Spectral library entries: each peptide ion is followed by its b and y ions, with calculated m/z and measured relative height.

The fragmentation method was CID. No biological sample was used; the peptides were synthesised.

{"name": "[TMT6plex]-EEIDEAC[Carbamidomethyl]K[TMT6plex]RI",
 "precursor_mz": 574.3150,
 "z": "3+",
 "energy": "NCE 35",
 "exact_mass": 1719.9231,
 "masses": [359.213, 438.768, 488.255, 503.289, 560.803, 601.339, 617.345, 681.866, 716.366, 717.371, 845.409, 916.446],
 "heights": [2, 35, 6, 100, 3, 3, 7, 5, 49, 22, 13, 1],
 "ion": ["b1", "y5++", "b2", "y6++", "y7++", "b3", "y8++", "y9++", "b4", "b8++", "b5", "b6"]}

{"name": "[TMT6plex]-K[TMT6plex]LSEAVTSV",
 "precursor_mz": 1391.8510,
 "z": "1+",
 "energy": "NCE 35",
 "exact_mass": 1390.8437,
 "masses": [587.428, 700.512, 787.544, 916.587, 987.624, 1086.692, 1187.740, 1274.772],
 "heights": [29, 18, 13, 62, 74, 100, 44, 26],
 "ion": ["b1", "b2", "b3", "b4", "b5", "b6", "b7", "b8"]}

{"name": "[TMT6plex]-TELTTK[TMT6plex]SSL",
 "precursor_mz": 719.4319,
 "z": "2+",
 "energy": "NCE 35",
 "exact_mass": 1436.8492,
 "masses": [331.218, 460.260, 566.853, 573.345, 610.369, 653.885, 663.424, 674.392, 764.472, 775.440, 865.519, 978.603, 1107.646],
 "heights": [10, 35, 43, 17, 44, 57, 100, 12, 19, 5, 27, 33, 18],
 "ion": ["b1", "b2", "b6++", "b3", "b7++", "b8++", "y4", "b4", "y5", "b5", "y6", "y7", "y8"]}

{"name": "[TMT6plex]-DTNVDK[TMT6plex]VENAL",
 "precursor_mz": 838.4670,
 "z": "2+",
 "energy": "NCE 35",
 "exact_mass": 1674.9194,
 "masses": [345.197, 446.225, 509.293, 560.288, 566.324, 615.848, 659.356, 666.372, 680.380, 737.401, 772.920, 774.383, 902.551, 1017.578, 1116.646, 1131.641, 1230.709, 1331.737, 1359.752],
 "heights": [9, 3, 6, 8, 18, 21, 10, 8, 65, 86, 100, 100, 63, 12, 4, 3, 6, 11, 2],
 "ion": ["b1", "y4", "y7++", "b3", "b6++", "y9++", "b4", "y10++", "b8++", "b9++", "b10++", "b5", "y6", "y7", "y8", "b6", "b7", "y10", "b8"]}

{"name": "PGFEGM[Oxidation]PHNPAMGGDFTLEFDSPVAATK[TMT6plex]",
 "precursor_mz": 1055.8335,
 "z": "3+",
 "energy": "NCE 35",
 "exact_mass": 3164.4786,
 "masses": [376.276, 408.263, 431.193, 435.184, 477.323, 488.214, 492.206, 509.293, 540.732, 548.361, 576.251, 582.827, 619.398, 635.249, 641.771, 647.348, 670.282, 698.792, 703.890, 718.466, 732.302, 754.414, 756.306, 815.519, 827.948, 829.840, 869.361, 880.364, 885.462, 902.551, 913.972, 936.906, 942.483, 983.404, 1001.427, 1008.003, 1017.578, 1043.522, 1074.961, 1080.457, 1092.048, 1132.475, 1149.070, 1151.494, 1164.646, 1175.991, 1217.599, 1224.517, 1266.125, 1274.051, 1282.534, 1293.689, 1309.570, 1339.556, 1345.089, 1368.154, 1395.612, 1396.577, 1406.773, 1432.675, 1506.209, 1507.821, 1511.604, 1534.720, 1654.889, 1658.673, 1759.720, 1769.916, 1883.959],
 "heights": [31, 2, 5, 2, 19, 2, 2, 5, 5, 24, 5, 5, 36, 7, 10, 7, 7, 7, 10, 14, 10, 12, 31, 100, 14, 12, 14, 19, 17, 67, 21, 19, 14, 36, 55, 21, 55, 12, 17, 10, 17, 45, 12, 10, 48, 26, 7, 12, 19, 17, 19, 29, 21, 14, 5, 21, 19, 19, 14, 5, 26, 12, 10, 5, 5, 5, 2, 2, 5],
 "ion": ["y1", "y6++", "b4", "b8++", "y2", "b5", "b9++", "y8++", "b10++", "y3", "b11++", "y9++", "y4", "b6", "b12++", "y10++", "b13++", "b14++", "y11++", "y5", "b7", "y12++", "b15++", "y6", "y13++", "b16++", "b8", "b17++", "y14++", "y7", "y15++", "b18++", "y16++", "b9", "b19++", "y17++", "y8", "y18++", "b20++", "b10", "y19++", "b21++", "y20++", "b11", "y9", "b22++", "y21++", "b23++", "y22++", "b24++", "b12", "y10", "b25++", "b13", "b26++", "y24++", "b27++", "b14", "y11", "y25++", "y26++", "y12", "b15", "y27++", "y13", "b16", "b17", "y14", "y16"]}

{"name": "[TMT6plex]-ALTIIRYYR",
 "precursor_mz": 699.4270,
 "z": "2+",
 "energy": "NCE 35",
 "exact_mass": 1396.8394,
 "masses": [301.207, 338.182, 414.291, 449.308, 492.785, 501.246, 515.339, 530.839, 549.327, 612.371, 628.423, 657.347, 741.507, 770.431, 883.515, 897.608, 984.562, 1060.672, 1097.647, 1223.735],
 "heights": [50, 10, 40, 60, 5, 45, 40, 25, 15, 90, 60, 25, 45, 20, 20, 30, 30, 10, 25, 100],
 "ion": ["b1", "y2", "b2", "b6++", "y7++", "y3", "b3", "b7++", "y8++", "b8++", "b4", "y4", "b5", "y5", "y6", "b6", "y7", "b7", "y8", "b8"]}

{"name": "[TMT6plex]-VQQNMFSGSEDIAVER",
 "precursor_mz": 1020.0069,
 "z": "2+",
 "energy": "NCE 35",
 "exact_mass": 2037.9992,
 "masses": [329.239, 403.230, 457.297, 474.267, 488.241, 585.356, 587.351, 605.291, 699.399, 702.378, 727.833, 791.862, 830.439, 831.421, 918.453, 975.474, 977.508, 1062.506, 1064.540, 1121.561, 1208.593, 1209.575, 1337.636, 1340.615, 1452.663, 1454.658, 1565.747, 1582.717, 1636.784, 1710.775, 1735.852, 1864.895],
 "heights": [13, 4, 19, 13, 6, 17, 100, 2, 33, 27, 2, 4, 38, 15, 12, 35, 48, 40, 21, 10, 6, 40, 19, 15, 98, 31, 25, 12, 10, 15, 6, 17],
 "ion": ["b1", "y3", "b2", "y4", "y9++", "b3", "y5", "y11++", "b4", "y6", "y13++", "y14++", "b5", "y7", "y8", "y9", "b6", "y10", "b7", "b8", "b9", "y11", "b10", "y12", "b11", "y13", "b12", "y14", "b13", "y15", "b14", "b15"]}

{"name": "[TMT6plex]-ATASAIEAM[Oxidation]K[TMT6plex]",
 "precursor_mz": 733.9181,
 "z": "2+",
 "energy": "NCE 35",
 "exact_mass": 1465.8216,
 "masses": [301.207, 376.276, 402.255, 418.741, 473.292, 497.776, 523.311, 533.294, 560.324, 583.818, 594.348, 631.361, 723.391, 744.445, 836.475, 873.488, 907.512, 944.525, 994.544, 1065.581, 1091.560, 1166.629],
 "heights": [39, 66, 30, 1, 46, 1, 16, 3, 50, 3, 53, 95, 36, 58, 47, 100, 24, 40, 37, 21, 23, 31],
 "ion": ["b1", "y1", "b2", "y5++", "b3", "y7++", "y2", "y8++", "b4", "y9++", "y3", "b5", "y4", "b6", "y5", "b7", "y6", "b8", "y7", "y8", "b9", "y9"]}

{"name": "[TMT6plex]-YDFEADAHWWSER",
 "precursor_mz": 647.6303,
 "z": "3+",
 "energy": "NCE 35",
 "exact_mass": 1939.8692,
 "masses": [304.162, 391.194, 393.234, 450.709, 486.228, 508.260, 543.741, 577.273, 579.260, 589.769, 655.329, 682.809, 717.315, 763.352, 774.829, 775.849, 784.371, 819.365, 855.409, 883.886, 900.411, 970.436, 971.448, 1041.473, 1086.475, 1157.512, 1178.532],
 "heights": [2, 13, 2, 33, 74, 18, 5, 60, 29, 41, 7, 17, 14, 100, 2, 6, 27, 2, 7, 14, 16, 63, 30, 49, 3, 2, 3],
 "ion": ["y2", "y3", "b1", "y6++", "y7++", "b2", "y8++", "y4", "y9++", "b8++", "b3", "b9++", "y11++", "y5", "y12++", "b10++", "b4", "b11++", "b5", "b12++", "y6", "b6", "y7", "b7", "y8", "y9", "b8"]}

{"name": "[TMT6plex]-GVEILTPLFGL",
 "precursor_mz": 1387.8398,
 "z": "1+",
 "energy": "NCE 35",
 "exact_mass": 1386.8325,
 "masses": [515.303, 546.329, 628.387, 647.376, 741.471, 842.518, 939.571, 1052.655, 1199.724, 1256.745],
 "heights": [29, 3, 32, 2, 51, 100, 3, 31, 52, 38],
 "ion": ["b3", "y5", "b4", "y6", "b5", "b6", "b7", "b8", "b9", "b10"]}

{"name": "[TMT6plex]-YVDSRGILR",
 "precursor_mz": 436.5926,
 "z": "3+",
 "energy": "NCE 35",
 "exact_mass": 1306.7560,
 "masses": [351.224, 458.309, 567.329, 607.329],
 "heights": [100, 1, 1, 34],
 "ion": ["y6++", "y4", "b8++", "b3"]}

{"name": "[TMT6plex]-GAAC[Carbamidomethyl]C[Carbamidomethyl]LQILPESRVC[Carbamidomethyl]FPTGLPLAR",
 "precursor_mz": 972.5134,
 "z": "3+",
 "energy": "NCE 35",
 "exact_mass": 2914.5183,
 "masses": [287.192, 358.229, 359.240, 429.266, 456.293, 566.303, 569.377, 589.297, 626.398, 727.446, 737.403, 749.327, 824.499, 843.437, 850.451, 862.411, 892.971, 906.993, 990.470, 1027.564, 1046.521, 1084.106, 1103.554, 1131.598, 1145.571, 1164.122, 1174.082, 1216.638, 1230.666, 1244.137, 1279.656, 1313.691, 1315.174, 1335.692, 1371.211, 1386.767, 1442.733, 1473.799, 1699.895],
 "heights": [2, 6, 2, 5, 11, 2, 2, 9, 4, 2, 100, 19, 25, 20, 51, 25, 9, 26, 27, 15, 17, 10, 28, 15, 7, 16, 10, 60, 75, 16, 19, 2, 12, 15, 48, 1, 30, 2, 2],
 "ion": ["b1", "b2", "y3", "b3", "y4", "y10++", "y5", "b4", "y6", "y7", "y13++", "b5", "y8", "b13++", "y15++", "b6", "b14++", "y16++", "b7", "y18++", "b16++", "y19++", "b8", "y10", "b18++", "y20++", "b19++", "b9", "y11", "y21++", "y22++", "b10", "y23++", "b22++", "b23++", "y12", "b11", "y13", "y15"]}

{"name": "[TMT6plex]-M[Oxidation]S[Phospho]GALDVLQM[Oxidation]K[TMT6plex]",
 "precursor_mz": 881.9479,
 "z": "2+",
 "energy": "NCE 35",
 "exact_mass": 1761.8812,
 "masses": [376.276, 377.206, 489.778, 523.311, 544.204, 546.320, 601.225, 610.350, 651.370, 672.263, 693.849, 764.454, 785.347, 863.522, 900.374, 978.549, 999.442, 1091.633, 1112.526, 1162.670, 1219.692, 1240.585, 1386.690, 1387.620],
 "heights": [19, 11, 3, 7, 12, 29, 2, 1, 19, 17, 28, 28, 28, 100, 39, 30, 15, 21, 14, 5, 65, 7, 4, 7],
 "ion": ["y1", "b1", "y6++", "y2", "b2", "y7++", "b3", "y9++", "y3", "b4", "y10++", "y4", "b5", "y5", "b6", "y6", "b7", "y7", "b8", "y8", "y9", "b9", "y10", "b10"]}